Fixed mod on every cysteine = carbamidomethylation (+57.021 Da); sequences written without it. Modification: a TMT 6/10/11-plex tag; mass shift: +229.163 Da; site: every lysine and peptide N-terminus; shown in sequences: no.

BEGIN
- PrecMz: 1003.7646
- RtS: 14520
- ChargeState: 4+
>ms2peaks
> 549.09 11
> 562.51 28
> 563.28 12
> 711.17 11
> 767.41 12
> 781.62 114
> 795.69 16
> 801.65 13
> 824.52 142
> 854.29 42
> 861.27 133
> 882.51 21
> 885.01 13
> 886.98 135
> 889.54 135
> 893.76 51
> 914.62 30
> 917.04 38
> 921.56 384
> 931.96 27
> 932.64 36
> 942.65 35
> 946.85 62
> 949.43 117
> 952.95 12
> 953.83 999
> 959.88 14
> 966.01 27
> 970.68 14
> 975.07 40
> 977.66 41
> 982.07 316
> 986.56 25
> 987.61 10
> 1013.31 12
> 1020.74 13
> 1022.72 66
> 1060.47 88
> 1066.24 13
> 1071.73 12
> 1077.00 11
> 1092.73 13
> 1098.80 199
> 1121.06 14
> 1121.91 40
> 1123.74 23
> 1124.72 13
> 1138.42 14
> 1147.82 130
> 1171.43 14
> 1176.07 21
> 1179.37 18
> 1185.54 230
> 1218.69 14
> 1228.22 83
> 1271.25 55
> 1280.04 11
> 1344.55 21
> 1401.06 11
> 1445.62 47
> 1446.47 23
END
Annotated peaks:
- y16^2+, 942.65
- b8, 986.56
- b9 +H, 1123.74
- b9^2+, 562.51
- b8 isotope, 987.61
- b9 isotope, 1124.72
Proposed peptides:
  VLVMEGAGHPCYLDKPDEWHTGLLDFLQELA, 0.90
Modifications: only the fixed ones; Monoisotopic mass: 4011.0316 Da; Precursor mass error: -0.6 ppm; Share of listed intensity explained: 3%; Bond coverage: 3 of 30

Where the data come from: Organism(s): Rattus norvegicus. Experimental condition: strain: Han Wistar (RjHan:WI); time: 12 weeks on diet; diet: CDAA and CSAA animals mixed in one TMT plex. Digest: trypsin. The fragmentation method was CID, and the measurements were made on Orbitrap Fusion Lumos. Fragment tolerance: 0.5 m/z.